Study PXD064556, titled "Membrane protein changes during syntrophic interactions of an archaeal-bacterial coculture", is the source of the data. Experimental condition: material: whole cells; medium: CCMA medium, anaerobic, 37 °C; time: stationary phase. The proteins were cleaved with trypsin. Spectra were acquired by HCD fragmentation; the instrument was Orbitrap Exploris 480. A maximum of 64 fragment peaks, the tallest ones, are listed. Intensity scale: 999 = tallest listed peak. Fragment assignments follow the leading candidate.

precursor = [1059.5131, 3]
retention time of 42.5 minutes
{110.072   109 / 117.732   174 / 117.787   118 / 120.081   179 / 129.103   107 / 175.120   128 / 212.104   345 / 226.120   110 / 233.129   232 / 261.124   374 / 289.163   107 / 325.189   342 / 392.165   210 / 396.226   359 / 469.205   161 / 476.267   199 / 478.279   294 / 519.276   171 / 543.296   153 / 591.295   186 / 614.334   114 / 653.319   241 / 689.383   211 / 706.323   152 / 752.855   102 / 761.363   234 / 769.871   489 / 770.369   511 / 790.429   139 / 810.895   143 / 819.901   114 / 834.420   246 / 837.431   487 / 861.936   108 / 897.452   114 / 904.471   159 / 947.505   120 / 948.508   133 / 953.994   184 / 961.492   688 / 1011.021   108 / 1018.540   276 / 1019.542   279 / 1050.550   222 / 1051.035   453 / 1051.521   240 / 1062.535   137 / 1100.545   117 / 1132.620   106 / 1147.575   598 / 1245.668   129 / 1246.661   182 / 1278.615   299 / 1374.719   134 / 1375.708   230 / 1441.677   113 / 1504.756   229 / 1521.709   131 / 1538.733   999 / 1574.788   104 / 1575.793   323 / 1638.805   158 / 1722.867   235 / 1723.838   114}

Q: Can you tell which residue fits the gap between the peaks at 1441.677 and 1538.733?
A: A gap of 97.056 fits proline (P), residue mass 97.053.

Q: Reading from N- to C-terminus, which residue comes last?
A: R = arginine.

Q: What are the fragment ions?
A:
mz,ion
175.120,y(1)
289.163,y(2)
519.276,y(4)
689.383,y(6)
790.429,y(7)
904.471,y(8)
961.492,y(9)
1147.575,y(10)
1278.615,y(11)
1441.677,y(12)
1538.733,y(13)
769.871,y(13)^2
478.279,b(4)
837.431,b(7)
1062.535,b(9)
653.319,b(11)^2
770.369,b(13)^2
1638.805,b(14)
819.901,b(14)^2
1521.709,b(13)-H2O
761.363,b(13)-H2O^2
810.895,b(14)-H2O^2
226.120,int. QP
233.129,int. PY-CO
261.124,int. PY
392.165,int. PYM
469.205,int. PQNE
476.267,int. LHQP
110.072,immonium H
120.081,immonium F

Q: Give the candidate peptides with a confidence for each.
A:
  VLHQPFDPQNEFSVPYMWGNTGLMVNR (prob. 0.99)

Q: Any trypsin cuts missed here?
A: Missed cleavages: none.

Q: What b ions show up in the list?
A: b4, b7, b9, b11, b13 and b14.

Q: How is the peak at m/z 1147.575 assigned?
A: What appears at m/z 1147.575 is y(10), namely the last 10 residues (WGNTGLMVNR), charge 1+.

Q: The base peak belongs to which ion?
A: At m/z 1538.733 the ion is y(13), which denotes the last 13 residues (PYMWGNTGLMVNR), charge 1+.